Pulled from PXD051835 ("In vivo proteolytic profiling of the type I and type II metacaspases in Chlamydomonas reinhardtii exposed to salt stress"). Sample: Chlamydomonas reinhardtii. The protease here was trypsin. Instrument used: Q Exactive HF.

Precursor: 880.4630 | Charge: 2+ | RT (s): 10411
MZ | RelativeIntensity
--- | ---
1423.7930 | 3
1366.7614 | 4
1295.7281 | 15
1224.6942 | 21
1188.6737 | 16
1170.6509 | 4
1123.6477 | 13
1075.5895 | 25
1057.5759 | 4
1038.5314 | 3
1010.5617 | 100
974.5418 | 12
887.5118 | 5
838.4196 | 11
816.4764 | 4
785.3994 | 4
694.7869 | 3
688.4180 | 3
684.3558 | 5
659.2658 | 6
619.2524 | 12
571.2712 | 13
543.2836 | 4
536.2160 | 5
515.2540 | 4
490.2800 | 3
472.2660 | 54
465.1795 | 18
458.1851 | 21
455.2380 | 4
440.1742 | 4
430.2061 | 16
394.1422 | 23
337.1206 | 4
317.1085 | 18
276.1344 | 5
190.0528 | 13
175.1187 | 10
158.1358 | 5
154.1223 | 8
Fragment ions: y1 (175.12) | b1 (190.05) | internal FGA (276.13) | b2 (337.12) | b3 (394.14) | b4 (465.18) | y5 (515.25) | b5 (536.22) | b6-H2O (619.25) | y10 (1010.56) | y11 (1123.65) | y12 (1224.69) | y13 (1295.73) | y14 (1366.76) | y15 (1423.79)
Matches: {"[+42.0106]-M[+15.9949]FGAATIPATLLGGPER": 0.90}
Backbone bonds with an ion: 9 of 16 | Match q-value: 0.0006 | Protein match: LysM domain-containing protein (CHLRE_01g024100v5, A8HQ13) | Residues: 1-17 | Stretches of unproven order: P8-L12, G13-E16